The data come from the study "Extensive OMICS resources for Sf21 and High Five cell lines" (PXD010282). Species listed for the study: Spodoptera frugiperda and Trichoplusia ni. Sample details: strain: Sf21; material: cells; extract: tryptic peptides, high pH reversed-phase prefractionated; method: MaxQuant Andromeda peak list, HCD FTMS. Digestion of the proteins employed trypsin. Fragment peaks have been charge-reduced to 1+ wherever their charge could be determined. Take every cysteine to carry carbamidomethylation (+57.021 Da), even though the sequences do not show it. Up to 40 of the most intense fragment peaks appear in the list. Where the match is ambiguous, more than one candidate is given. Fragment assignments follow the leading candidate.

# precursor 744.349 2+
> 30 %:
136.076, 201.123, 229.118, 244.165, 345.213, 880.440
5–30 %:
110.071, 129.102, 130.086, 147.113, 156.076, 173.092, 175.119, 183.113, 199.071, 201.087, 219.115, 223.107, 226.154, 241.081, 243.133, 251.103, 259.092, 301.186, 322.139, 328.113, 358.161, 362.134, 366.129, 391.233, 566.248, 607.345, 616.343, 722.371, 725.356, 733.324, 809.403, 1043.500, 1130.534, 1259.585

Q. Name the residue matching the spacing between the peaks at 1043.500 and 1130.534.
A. That is a gap of 87.034, so it matches serine (S) (residue mass 87.032).

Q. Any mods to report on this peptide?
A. No, none to report.

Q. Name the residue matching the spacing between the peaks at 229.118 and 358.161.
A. A difference of 129.043 is observed; it matches glutamate (E), residue mass 129.043.

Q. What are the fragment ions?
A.
y1 +K 147.113
y2 +P 244.165
y3 +T 345.213
y5 +YV 607.345
y6 +D 722.371
y7 +S 809.403
y8 +A 880.440
y9 +Y 1043.500
y10 +S 1130.534
y11 +E 1259.585
b2 +VE 229.118
b3 +E 358.161
y1-H2O 129.102
y1-NH3 130.086
y2-H2O 226.154
a2 201.123
int(SY-CO) 223.107
int(EE-H2O) 241.081
int(SY) 251.103
int(EE) 259.092
int(SYA) 322.139
int(SDY) 366.129
imm Y 136.076

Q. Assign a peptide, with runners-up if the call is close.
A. VEESYASDYVTPK (prob. 99%)

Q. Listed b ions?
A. b2 and b3.

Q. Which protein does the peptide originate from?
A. Uncharacterized protein LOC118264463 (LOC118264463, A0A9R0E9I2, Spodoptera frugiperda), residues 242 to 254.

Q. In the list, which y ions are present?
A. y1, y2, y3, y5, y6, y7, y8, y9, y10 and y11.

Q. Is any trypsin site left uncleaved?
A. None present.